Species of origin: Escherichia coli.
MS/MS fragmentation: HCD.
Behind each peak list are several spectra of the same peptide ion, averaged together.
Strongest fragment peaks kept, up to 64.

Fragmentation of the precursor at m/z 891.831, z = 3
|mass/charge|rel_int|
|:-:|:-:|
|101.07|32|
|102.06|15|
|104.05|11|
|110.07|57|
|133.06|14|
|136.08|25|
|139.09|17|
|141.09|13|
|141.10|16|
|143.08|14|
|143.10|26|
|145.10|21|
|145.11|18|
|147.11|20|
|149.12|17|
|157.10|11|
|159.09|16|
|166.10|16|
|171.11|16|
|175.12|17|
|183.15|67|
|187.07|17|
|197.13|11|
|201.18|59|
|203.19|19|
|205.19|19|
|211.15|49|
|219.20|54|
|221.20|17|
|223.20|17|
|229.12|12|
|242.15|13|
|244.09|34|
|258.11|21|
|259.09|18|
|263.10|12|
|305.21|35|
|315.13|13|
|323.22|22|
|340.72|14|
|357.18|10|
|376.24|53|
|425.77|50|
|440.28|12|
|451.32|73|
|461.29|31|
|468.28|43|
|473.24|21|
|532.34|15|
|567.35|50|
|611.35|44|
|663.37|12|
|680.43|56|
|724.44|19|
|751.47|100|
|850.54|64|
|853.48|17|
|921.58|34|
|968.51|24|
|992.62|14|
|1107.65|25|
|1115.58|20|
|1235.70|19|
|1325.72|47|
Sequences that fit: {"[iTRAQ8plex]-YVLAVAADQLPLFDELC[Carbamidomethyl]K[iTRAQ8plex]": "high, 99%"}
Matched intensity: 48%; Bond coverage: 16 of 17; Protein match: Phosphoribosylformylglycinamidine synthase (purL, P15254); Residues: 551-568; Taxon: Escherichia coli; Order not shown by the fragments: P11-L12
Assignments:
mz,ion
101.07,immonium Q
102.06,immonium E
136.08,immonium Y
242.15,int. AVA
258.11,int. AAD
305.21,whole tag
315.13,int. ADQ
357.18,int. DQL
440.28,a1
451.32,y1
468.28,b1
473.24,int. PLFD
567.35,b2
611.35,y2
663.37,y8++
680.43,b3
724.44,y3
751.47,b4
850.54,b5
853.48,y4
921.58,b6
968.51,y5
992.62,b7
1107.65,b8
1115.58,y6
1235.70,b9
1325.72,y8